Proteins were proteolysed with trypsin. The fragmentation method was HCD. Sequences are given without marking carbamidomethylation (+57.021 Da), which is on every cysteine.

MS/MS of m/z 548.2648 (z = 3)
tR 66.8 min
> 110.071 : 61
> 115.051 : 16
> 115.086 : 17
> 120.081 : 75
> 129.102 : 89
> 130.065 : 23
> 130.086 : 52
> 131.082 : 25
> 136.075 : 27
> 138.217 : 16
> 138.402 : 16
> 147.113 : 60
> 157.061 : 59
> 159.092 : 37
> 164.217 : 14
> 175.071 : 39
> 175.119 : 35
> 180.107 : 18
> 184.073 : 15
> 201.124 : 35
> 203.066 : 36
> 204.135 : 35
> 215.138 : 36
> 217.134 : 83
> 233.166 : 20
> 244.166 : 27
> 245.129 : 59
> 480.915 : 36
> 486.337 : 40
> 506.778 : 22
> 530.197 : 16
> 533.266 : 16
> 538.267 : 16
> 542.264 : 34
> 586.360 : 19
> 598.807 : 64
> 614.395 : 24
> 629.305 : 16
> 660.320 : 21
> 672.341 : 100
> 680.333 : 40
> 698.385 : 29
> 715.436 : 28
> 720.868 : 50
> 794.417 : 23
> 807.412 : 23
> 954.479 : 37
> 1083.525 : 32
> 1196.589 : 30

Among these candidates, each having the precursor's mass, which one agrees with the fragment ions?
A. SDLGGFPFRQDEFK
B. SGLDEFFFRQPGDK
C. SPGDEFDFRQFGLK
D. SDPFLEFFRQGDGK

Select D (SDPFLEFFRQGDGK). Looking at matched b and y ions, we get 3 for A, 1 for B, 1 for C and 10 for D.

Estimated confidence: 0.99
Peaks accounted for:
  120.081 F immonium
  129.102 y1-H2O
  130.086 y1-NH3
  147.113 y1
  175.071 a2
  203.066 b2
  204.135 y2
  480.915 y12³⁺
  542.264 y9²⁺
  598.807 y10²⁺
  672.341 y11²⁺
  720.868 y12²⁺
  807.412 y7
  954.479 y8
  1083.525 y9